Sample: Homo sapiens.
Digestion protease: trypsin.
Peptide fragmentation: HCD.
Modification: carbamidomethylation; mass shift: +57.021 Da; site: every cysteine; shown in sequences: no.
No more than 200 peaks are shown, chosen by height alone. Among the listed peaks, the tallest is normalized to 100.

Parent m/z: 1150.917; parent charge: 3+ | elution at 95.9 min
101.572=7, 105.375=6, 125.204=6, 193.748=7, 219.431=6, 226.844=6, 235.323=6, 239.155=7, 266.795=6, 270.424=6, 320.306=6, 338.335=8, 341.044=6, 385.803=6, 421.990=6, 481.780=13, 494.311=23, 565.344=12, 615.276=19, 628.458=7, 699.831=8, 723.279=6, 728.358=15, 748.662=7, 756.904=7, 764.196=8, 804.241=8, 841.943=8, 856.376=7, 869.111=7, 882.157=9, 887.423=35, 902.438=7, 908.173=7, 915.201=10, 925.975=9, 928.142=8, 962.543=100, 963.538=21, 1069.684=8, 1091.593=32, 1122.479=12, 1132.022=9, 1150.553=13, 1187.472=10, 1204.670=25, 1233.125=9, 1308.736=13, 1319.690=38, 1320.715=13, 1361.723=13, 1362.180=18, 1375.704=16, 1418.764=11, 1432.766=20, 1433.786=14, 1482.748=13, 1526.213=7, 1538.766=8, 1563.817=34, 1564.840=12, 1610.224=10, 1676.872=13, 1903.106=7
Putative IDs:
1. AASQQEIEQSIETLNMLMLDLEPASAAAPLHK isolated at M+1	90%
Mods: none; Elemental formula: C148H245N39O51S2; Monoisotopic mass: 3448.7218 Da; Explained intensity: 46%; Backbone bonds with an ion: 13 of 31; Taxon: Homo sapiens; Precursor neutral mass: 3449.729 Da (M+1 peak); Order not fixed by the main ion series: A1-Q5, E8-Q9, S10-M16, P23-A27, P29-K32
Fragment ions:
ion	m/z
y10++	481.780
y4	494.311
y5	565.344
b6	615.276
b7	728.358
y10	962.543
y10 isotope	963.538
y11	1091.593
y12	1204.670
y23++	1233.125
y13	1319.690
y14	1432.766
y27++	1482.748
y15	1563.817
y16	1676.872